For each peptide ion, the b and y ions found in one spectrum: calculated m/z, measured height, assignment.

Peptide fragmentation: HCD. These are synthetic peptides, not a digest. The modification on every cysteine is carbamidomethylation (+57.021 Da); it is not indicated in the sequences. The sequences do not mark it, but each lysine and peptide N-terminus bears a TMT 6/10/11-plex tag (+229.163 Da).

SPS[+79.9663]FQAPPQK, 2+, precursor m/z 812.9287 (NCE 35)
(317.2022, 42)(b1+) (376.2757, 27)(y1+) (414.2550, 2)(b2+)
(504.3343, 6)(y2+) (601.3871, 25)(y3+) (698.4398, 100)(y4+)
(769.4769, 21)(y5+) (856.3804, 5)(b5+) (897.5355, 3)(y6+)
(927.4175, 4)(b6+) (1044.6040, 5)(y7+)

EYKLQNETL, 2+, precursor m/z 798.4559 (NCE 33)
(132.1019, 1)(y1+) (233.1496, 5)(y2+) (359.2128, 20)(b1+)
(496.8127, 15)(b4++) (522.2761, 6)(b2+) (560.8420, 39)(b5++)
(617.8635, 41)(b6++) (682.3847, 100)(b7++) (732.9086, 62)(b8++)
(879.5340, 7)(b3+) (992.6181, 5)(b4+) (1074.6356, 4)(y7+)
(1120.6766, 4)(b5+) (1234.7196, 2)(b6+) (1237.6990, 7)(y8+)
(1363.7622, 1)(b7+)

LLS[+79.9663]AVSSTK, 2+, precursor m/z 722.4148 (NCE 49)
(343.2543, 100)(b1+) (376.2757, 54)(y1+) (456.3383, 26)(b2+)
(477.3234, 18)(y2+) (564.3555, 15)(y3+) (651.3875, 23)(y4+)
(750.4559, 5)(y5+) (821.4930, 4)(y6+)

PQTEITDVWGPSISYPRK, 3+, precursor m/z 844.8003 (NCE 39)
(315.2184, 12)(y3++) (376.2757, 96)(y1+) (396.7501, 7)(y4++)
(440.2661, 9)(y5++) (455.2816, 45)(b2+) (496.8082, 5)(y6++)
(532.3768, 2)(y2+) (556.3292, 23)(b3+) (588.8505, 36)(y8++)
(617.3613, 48)(y9++) (629.4296, 21)(y3+) (685.3718, 85)(b4+)
(710.4009, 26)(y10++) (759.9351, 33)(y11++) (792.4929, 7)(y4+)
(798.4559, 28)(b5+) (817.4486, 6)(y12++) (867.9725, 5)(y13++)
(879.5250, 22)(y5+) (899.5035, 10)(b6+) (924.5145, 2)(y14++)
(992.6090, 5)(y6+) (1014.5305, 100)(b7+) (1113.5989, 31)(b8+)
(1176.6938, 20)(y8+) (1233.7153, 37)(y9+) (1299.6782, 5)(b9+)
(1356.6997, 6)(b10+) (1419.7946, 15)(y10+) (1518.8630, 5)(y11+)
(1633.8900, 3)(y12+) (1734.9376, 2)(y13+)

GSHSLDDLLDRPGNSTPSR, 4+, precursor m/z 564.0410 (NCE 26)
(256.1450, 27)(b3++) (299.6609, 45)(b4++) (356.2030, 18)(b5++)
(413.7165, 36)(b6++) (471.2299, 45)(b7++) (486.2545, 9)(y9++)
(511.2826, 18)(b3+) (527.7720, 18)(b8++) (543.7679, 18)(y10++)
(600.3100, 45)(y11++) (656.8521, 27)(y12++) (714.3655, 55)(y13++)
(771.8790, 100)(y14++) (828.4210, 27)(y15++) (871.9370, 18)(y16++)

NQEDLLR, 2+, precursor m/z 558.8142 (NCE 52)
(175.1190, 100)(y1+) (288.2030, 9)(y2+) (344.2131, 34)(b1+)
(401.2871, 39)(y3+) (472.2717, 24)(b2+) (516.3140, 7)(y4+)
(601.3143, 15)(b3+) (645.3566, 4)(y5+) (716.3412, 59)(b4+)
(829.4253, 1)(b5+)

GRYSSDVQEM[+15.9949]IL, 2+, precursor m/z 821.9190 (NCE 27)
(245.1860, 8)(y2+) (392.2214, 6)(y3+) (448.2272, 15)(b6++)
(497.7614, 3)(b7++) (521.2640, 3)(y4+) (561.7907, 12)(b8++)
(626.3120, 45)(b9++) (649.3225, 2)(y5+) (699.8297, 100)(b10++)
(748.3909, 7)(y6+) (756.3717, 77)(b11++) (895.4471, 24)(b6+)
(994.5155, 7)(b7+) (1122.5741, 9)(b8+) (1251.6167, 7)(b9+)
(1398.6521, 3)(b10+)

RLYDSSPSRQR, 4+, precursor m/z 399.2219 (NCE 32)
(175.1190, 33)(y1+) (193.6393, 18)(b1++) (244.1367, 2)(y6+++)
(250.1813, 4)(b2++) (303.1775, 12)(y2+) (322.1854, 15)(y5++)
(331.7130, 8)(b3++) (365.7014, 10)(y6++) (389.2265, 100)(b4++)
(409.2174, 91)(y7++) (431.2367, 14)(b9+++) (432.7425, 39)(b5++)
(466.7309, 53)(y8++) (473.9229, 9)(b10+++) (476.2585, 74)(b6++)
(548.2625, 25)(y9++) (568.3009, 10)(b8++) (604.8046, 10)(y10++)
(777.4457, 3)(b4+) (864.4777, 5)(b5+) (951.5097, 3)(b6+)

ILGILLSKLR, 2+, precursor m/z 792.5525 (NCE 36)
(175.1190, 25)(y1+) (343.2543, 94)(b1+) (456.3383, 45)(b2+)
(513.3598, 32)(b3+) (621.4290, 7)(y9++) (626.4438, 32)(b4+)
(648.9546, 8)(b8++) (705.4966, 13)(b9++) (732.4929, 16)(y4+)
(739.5280, 13)(b5+) (845.5770, 19)(y5+) (852.6120, 12)(b6+)
(958.6611, 39)(y6+) (1071.7451, 10)(y7+) (1128.7666, 72)(y8+)
(1241.8507, 100)(y9+) (1296.9019, 6)(b8+) (1409.9860, 10)(b9+)

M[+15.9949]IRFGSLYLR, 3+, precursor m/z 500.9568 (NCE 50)
(175.1190, 100)(y1+) (288.2030, 15)(y2+) (377.2056, 13)(b1+)
(451.2664, 20)(y3+) (469.2600, 2)(b6++) (490.2897, 3)(b2+)
(506.2903, 5)(y8++) (562.8324, 6)(y9++) (564.3504, 16)(y4+)
(646.3908, 2)(b3+) (651.3824, 10)(y5+) (708.4039, 23)(y6+)
(855.4723, 18)(y7+)

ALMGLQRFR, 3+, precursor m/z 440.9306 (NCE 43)
(175.1190, 42)(y1+) (239.6479, 2)(y3++) (301.2073, 90)(b1+)
(322.1874, 22)(y2+) (360.2192, 2)(y5++) (388.7299, 4)(y6++)
(414.2914, 100)(b2+) (454.2502, 8)(y7++) (478.2885, 2)(y3+)
(510.7922, 11)(y8++) (545.3318, 31)(b3+) (602.3533, 54)(b4+)
(606.3470, 3)(y4+) (715.4374, 7)(b5+) (776.4526, 4)(y6+)
(843.4960, 2)(b6+) (907.4930, 3)(y7+)

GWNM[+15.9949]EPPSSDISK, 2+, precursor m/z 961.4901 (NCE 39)
(287.1917, 52)(b1+) (376.2757, 50)(y1+) (463.3078, 63)(y2+)
(473.2710, 41)(b2+) (481.7714, 4)(y7++) (530.2978, 21)(y8++)
(576.3918, 80)(y3+) (587.3139, 76)(b3+) (691.4188, 18)(y4+)
(734.3493, 9)(b4+) (778.4508, 16)(y5+) (863.3919, 19)(b5+)
(865.4828, 13)(y6+) (962.5356, 29)(y7+) (1059.5884, 100)(y8+)
(1188.6310, 6)(y9+) (1346.5884, 2)(b10+)

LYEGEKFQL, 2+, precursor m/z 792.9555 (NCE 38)
(132.1019, 1)(y1+) (343.2543, 100)(b1+) (506.3176, 45)(b2+)
(589.8447, 41)(b6++) (635.3602, 49)(b3+) (663.3789, 41)(b7++)
(692.3817, 11)(b4+) (727.4082, 53)(b8++) (764.4868, 34)(y4+)
(821.4243, 40)(b5+) (893.5294, 7)(y5+) (950.5508, 42)(y6+)
(1079.5934, 25)(y7+) (1178.6821, 2)(b6+) (1242.6567, 45)(y8+)